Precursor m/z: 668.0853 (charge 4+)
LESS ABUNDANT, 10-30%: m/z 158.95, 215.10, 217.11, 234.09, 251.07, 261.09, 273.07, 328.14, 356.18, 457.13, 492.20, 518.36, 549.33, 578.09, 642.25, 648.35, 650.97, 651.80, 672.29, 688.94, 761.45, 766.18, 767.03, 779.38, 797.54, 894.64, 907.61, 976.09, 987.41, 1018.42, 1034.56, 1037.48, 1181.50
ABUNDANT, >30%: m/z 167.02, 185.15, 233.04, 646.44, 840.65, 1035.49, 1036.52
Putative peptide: not identified

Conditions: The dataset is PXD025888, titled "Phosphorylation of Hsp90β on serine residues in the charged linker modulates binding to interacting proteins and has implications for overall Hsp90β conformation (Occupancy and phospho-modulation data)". Species of origin: Homo sapiens. Mass spectrometer: Orbitrap Fusion. Fragment tolerance: 0.5 m/z.